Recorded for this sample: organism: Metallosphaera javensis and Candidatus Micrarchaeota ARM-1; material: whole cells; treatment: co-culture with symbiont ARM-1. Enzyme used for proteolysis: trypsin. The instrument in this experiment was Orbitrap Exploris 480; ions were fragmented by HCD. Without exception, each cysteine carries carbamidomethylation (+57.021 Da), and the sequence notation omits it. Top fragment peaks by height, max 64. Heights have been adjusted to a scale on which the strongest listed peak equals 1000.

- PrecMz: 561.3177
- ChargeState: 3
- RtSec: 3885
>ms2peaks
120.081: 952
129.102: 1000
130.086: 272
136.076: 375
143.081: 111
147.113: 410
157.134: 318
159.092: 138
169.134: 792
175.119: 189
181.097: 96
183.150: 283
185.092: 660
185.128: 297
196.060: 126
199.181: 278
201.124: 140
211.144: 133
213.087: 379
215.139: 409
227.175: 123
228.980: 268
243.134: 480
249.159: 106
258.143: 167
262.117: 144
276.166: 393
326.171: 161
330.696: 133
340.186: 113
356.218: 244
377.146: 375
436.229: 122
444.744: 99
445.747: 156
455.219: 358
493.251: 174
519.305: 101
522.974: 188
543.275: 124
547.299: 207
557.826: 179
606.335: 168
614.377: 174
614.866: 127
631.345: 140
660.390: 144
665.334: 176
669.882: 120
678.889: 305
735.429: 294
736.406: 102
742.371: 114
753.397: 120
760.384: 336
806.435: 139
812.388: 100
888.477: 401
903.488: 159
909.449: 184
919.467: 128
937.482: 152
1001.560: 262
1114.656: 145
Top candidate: DPLEILLKEENLQK (almost certain, 99%)
Modifications: none
Chemical formula: C75H128N18O25
Monoisotopic mass: 1680.9298 Da
Precursor mass error: +0.9 ppm
Share of listed intensity explained: 42%
Backbone bonds with an ion: 10 of 13
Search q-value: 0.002
Matched peaks: 129.102 (y1-18); 130.086 (y1-17); 147.113 (y1); 185.092 (a2); 213.087 (b2); 258.143 (y2-17); 326.171 (b3); 340.186 (int(PLE)); 356.218 (int(LEI)); 436.229 (y7-17^2); 444.744 (y7^2); 455.219 (b4); 522.974 (y13^3); 557.826 (y9^2); 614.377 (y10^2); 631.345 (y5); 669.882 (y11-18^2); 678.889 (y11^2); 735.429 (y12^2); 742.371 (y6-18); 760.384 (y6); 888.477 (y7); 1001.560 (y8); 1114.656 (y9)